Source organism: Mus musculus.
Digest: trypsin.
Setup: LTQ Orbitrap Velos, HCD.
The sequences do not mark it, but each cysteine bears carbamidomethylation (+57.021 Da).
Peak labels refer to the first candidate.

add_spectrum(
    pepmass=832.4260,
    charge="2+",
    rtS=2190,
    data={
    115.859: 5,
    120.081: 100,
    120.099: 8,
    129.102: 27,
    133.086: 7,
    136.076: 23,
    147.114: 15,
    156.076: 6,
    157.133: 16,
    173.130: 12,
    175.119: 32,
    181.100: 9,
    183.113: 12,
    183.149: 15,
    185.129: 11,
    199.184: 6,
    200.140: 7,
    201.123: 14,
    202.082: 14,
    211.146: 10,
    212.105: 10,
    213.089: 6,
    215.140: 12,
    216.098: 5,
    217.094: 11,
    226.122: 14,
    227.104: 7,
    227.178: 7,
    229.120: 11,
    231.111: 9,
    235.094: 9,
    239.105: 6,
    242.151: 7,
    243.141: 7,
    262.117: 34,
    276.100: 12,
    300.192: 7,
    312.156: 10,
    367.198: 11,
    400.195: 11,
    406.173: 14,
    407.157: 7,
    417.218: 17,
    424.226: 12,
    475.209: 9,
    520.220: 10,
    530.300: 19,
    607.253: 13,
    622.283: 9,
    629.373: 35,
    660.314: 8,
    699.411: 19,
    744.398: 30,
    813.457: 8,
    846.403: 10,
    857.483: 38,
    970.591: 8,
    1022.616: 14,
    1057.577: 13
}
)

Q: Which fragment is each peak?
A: 175.12 y1, 417.22 y3, 530.30 y4, 629.37 y5, 744.40 y6, 857.48 y7, 406.17 b3, 520.22 b4, 607.25 b5, 400.20 y3-NH3, 231.11 a2, 120.08 immonium F

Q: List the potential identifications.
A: [Gln->pyro-Glu]-QFFNSSIIDVLNQR [very high, 99%]

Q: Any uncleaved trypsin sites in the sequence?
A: Zero.

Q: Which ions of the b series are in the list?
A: b3, b4 and b5.